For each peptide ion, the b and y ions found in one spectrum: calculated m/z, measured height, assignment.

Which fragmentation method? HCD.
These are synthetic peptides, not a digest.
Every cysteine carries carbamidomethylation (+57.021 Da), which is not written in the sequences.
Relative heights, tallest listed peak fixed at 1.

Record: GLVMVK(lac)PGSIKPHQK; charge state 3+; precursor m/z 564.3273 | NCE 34
> 147.1128[0.12] <y(1)>
> 171.1128[0.26] <b(2)>
> 255.1452[0.02] <y(4)^2>
> 270.1812[0.19] <b(3)>
> 275.1714[0.04] <y(2)>
> 412.2303[0.02] <y(3)>
> 447.7614[0.02] <y(8)^2>
> 496.2878[0.34] <y(9)^2>
> 500.2901[0.05] <b(5)>
> 509.2831[0.27] <y(4)>
> 596.3458[0.36] <y(10)^2>
> 637.3780[0.05] <y(5)>
> 645.8801[0.04] <y(11)^2>
> 711.4003[0.10] <y(12)^2>
> 750.4621[0.03] <y(6)>
> 837.4941[0.03] <y(7)>
> 894.5156[0.06] <y(8)>
> 991.5684[1.00] <y(9)>
> 1191.6844[0.05] <y(10)>
> 1290.7528[0.02] <y(11)>

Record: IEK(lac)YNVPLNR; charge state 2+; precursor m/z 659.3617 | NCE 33
> 175.1190[0.23] <y(1)>
> 243.1339[0.18] <b(2)>
> 289.1619[0.08] <y(2)>
> 402.2459[0.04] <y(3)>
> 443.2500[0.36] <b(3)>
> 499.2987[1.00] <y(4)>
> 598.3671[0.16] <y(5)>
> 712.4100[0.31] <y(6)>
> 875.4734[0.29] <y(7)>
> 1075.5895[0.09] <y(8)>

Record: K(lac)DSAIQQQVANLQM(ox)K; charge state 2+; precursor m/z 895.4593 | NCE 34
> 147.1128[1.00] <y(1)>
> 316.1503[0.70] <b(2)>
> 403.1823[0.53] <b(3)>
> 422.2068[0.24] <y(3)>
> 422.2140[0.24] <b(7)^2>
> 474.2195[0.52] <b(4)>
> 535.2908[0.28] <y(4)>
> 720.3709[0.45] <y(6)>
> 819.4393[0.31] <y(7)>
> 947.4979[0.23] <y(8)>

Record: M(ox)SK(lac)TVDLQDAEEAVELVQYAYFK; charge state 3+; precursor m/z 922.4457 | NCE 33
> 147.1128[0.41] <y(1)>
> 294.1812[0.78] <y(2)>
> 432.2126[0.28] <b(7)^2>
> 435.1908[0.57] <b(3)>
> 457.2445[0.99] <y(3)>
> 496.2419[0.16] <b(8)^2>
> 528.2817[0.59] <y(4)>
> 536.2385[0.37] <b(4)>
> 553.7554[0.44] <b(9)^2>
> 589.2739[0.48] <b(10)^2>
> 635.3069[0.54] <b(5)>
> 653.7952[0.27] <b(11)^2>
> 691.3450[0.68] <y(5)>
> 718.3165[0.21] <b(12)^2>
> 750.3339[0.92] <b(6)>
> 753.8351[0.35] <b(13)^2>
> 803.3693[0.15] <b(14)^2>
> 819.4036[0.80] <y(6)>
> 863.4179[0.42] <b(7)>
> 918.4720[1.00] <y(7)>
> 991.4765[0.39] <b(8)>
> 1031.5560[0.65] <y(8)>
> 1106.5034[0.43] <b(9)>
> 1160.5986[0.91] <y(9)>
> 1177.5405[0.17] <b(10)>
> 1259.6670[0.41] <y(10)>
> 1306.5831[0.12] <b(11)>
> 1330.7042[0.32] <y(11)>
> 1459.7467[0.11] <y(12)>
> 1506.6628[0.07] <b(13)>

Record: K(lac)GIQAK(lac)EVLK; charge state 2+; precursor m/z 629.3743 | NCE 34
> 147.1128[0.30] <y(1)>
> 258.1448[1.00] <b(2)>
> 260.1969[0.30] <y(2)>
> 359.2653[0.18] <y(3)>
> 371.2289[0.99] <b(3)>
> 385.7240[0.03] <b(6)^2>
> 444.2635[0.02] <y(7)^2>
> 488.3079[0.21] <y(4)>
> 499.2875[0.17] <b(4)>
> 570.3246[0.11] <b(5)>
> 688.4240[0.38] <y(5)>
> 759.4611[0.87] <y(6)>
> 770.4407[0.05] <b(6)>
> 887.5197[0.82] <y(7)>
> 899.4833[0.14] <b(7)>
> 998.5517[0.06] <b(8)>
> 1000.6037[0.44] <y(8)>
> 1057.6252[0.99] <y(9)>

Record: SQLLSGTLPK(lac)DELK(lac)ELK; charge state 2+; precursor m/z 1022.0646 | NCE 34
> 147.1128[0.17] <y(1)>
> 216.0979[1.00] <b(2)>
> 260.1969[0.07] <y(2)>
> 329.1819[0.61] <b(3)>
> 389.2395[0.04] <y(3)>
> 442.2660[0.06] <b(4)>
> 589.3555[0.18] <y(4)>
> 622.3427[0.04] <y(9)^2>
> 702.4396[0.11] <y(5)>
> 831.4822[0.09] <y(6)>
> 946.5092[0.08] <y(7)>
> 1146.6252[0.03] <y(8)>
> 1243.6780[0.58] <y(9)>
> 1356.7621[0.08] <y(10)>
> 1514.8312[0.07] <y(12)>
> 1601.8633[0.11] <y(13)>
> 1714.9473[0.04] <y(14)>